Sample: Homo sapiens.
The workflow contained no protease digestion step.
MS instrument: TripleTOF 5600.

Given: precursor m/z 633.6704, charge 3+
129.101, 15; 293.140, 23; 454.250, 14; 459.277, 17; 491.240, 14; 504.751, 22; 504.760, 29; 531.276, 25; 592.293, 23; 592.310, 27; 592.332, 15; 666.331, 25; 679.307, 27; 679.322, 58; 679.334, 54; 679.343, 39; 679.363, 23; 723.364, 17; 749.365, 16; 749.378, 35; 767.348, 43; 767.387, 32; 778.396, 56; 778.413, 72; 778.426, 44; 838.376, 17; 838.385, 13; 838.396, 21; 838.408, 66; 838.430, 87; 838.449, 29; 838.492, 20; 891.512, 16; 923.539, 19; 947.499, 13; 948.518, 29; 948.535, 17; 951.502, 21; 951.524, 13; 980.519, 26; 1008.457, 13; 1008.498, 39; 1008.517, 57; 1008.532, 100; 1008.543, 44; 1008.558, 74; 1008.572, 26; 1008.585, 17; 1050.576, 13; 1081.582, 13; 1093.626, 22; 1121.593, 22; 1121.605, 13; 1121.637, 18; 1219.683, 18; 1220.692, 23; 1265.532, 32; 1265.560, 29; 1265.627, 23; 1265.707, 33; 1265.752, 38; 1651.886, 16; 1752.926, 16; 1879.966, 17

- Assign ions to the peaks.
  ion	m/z
y4	491.240
y5 +T	592.293
y6 +S	679.322
y7 +V	778.396
y8 +I	891.512
y9 +G	948.518
y10²⁺ +L	531.276
y14²⁺	723.364
b4	454.250
b6 +PD	666.331
b7 +T	767.387
b8 +A	838.408
b9 +L	951.502
b10 +G	1008.517
b10²⁺	504.760
b11 +I	1121.593
b12 +V	1220.692
b16	1651.886
b17 +T	1752.926
b7-H2O	749.365
a10	980.519

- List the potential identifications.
  RPEAPDTALGIVSTKDTQ (confidence 0.99)

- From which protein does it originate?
  Immunoglobulin superfamily member 8 (IGSF8, Q969P0), residues 68 to 85.